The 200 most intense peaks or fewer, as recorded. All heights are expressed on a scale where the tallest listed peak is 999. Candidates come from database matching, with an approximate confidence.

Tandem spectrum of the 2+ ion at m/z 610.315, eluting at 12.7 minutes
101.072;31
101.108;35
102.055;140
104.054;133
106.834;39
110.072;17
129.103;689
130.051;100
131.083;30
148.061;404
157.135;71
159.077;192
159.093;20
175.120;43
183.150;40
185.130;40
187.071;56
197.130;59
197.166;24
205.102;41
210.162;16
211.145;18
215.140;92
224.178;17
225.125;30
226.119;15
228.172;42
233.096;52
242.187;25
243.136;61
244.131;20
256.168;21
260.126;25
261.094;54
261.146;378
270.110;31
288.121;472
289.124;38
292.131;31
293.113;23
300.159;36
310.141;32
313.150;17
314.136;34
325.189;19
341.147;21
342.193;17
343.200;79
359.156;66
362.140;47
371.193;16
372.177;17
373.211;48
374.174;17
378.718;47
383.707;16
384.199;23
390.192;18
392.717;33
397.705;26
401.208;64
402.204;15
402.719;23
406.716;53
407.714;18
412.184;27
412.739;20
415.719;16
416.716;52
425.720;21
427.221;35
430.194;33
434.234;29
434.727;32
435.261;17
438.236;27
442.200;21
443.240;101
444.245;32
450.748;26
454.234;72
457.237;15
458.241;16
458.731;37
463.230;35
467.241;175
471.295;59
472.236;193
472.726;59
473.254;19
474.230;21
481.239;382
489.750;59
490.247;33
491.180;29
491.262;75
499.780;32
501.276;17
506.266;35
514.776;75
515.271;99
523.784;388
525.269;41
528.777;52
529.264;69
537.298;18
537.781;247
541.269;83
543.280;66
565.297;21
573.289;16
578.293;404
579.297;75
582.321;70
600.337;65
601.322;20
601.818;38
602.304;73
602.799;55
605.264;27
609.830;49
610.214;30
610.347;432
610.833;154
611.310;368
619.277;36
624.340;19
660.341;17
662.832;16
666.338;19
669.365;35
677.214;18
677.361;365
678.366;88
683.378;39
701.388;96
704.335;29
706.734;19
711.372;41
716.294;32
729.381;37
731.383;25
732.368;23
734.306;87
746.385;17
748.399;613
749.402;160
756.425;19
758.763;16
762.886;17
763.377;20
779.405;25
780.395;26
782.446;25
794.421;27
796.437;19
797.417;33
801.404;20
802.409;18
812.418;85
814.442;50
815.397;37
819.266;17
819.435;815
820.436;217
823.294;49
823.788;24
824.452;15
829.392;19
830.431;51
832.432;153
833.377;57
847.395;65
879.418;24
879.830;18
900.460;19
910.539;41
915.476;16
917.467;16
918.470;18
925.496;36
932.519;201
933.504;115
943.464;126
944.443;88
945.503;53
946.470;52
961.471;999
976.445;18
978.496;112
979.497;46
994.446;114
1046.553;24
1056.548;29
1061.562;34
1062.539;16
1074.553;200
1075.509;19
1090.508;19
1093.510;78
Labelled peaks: y1 175.120, y4 491.262, y5 578.293, y6 677.361, y7 748.399, y8 819.435, y9 932.519, y10 1061.562, b2 159.077, b3 288.121, b4 401.208, b6 543.280, b8 729.381, b10 917.467, y4-H2O 473.254, y4-NH3 474.230, y6-NH3 660.341, b3-H2O 270.110, b5-H2O 454.234, b6-H2O 525.269, b7-H2O 624.340, b8-H2O 711.372, a2 131.083, a3 260.126, a4 373.211, a8 701.388, int(IAA) 256.168, int(GEI) 300.159, int(GEIA) 371.193, imm(Q) 101.072, imm(E) 102.055, b3 iso1 289.124, y5 iso1 579.297, y6 iso1 678.366, y7 iso1 749.402, y8 iso1 820.436, b10 iso1 918.470
Candidate sequences:
- TGEIAAVSSTQR	very likely, 90%
Monoisotopic mass: 1218.6204 Da; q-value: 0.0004; From protein: Fructose-1,6-bisphosphate aldolase/phosphatase (fbp, A0A1M6EZI1)

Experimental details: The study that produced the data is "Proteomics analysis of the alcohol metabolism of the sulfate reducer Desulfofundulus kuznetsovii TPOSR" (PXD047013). The material is from Desulfofundulus sp. TPOSR. Recorded for this sample: strain: TPOSR (DSM 110707); genome: GCF_011393055.1; material: cells; time: mid-exponential phase. Digestion was done with trypsin. For these measurements the instrument was Orbitrap Exploris 480 and fragmentation was done by HCD.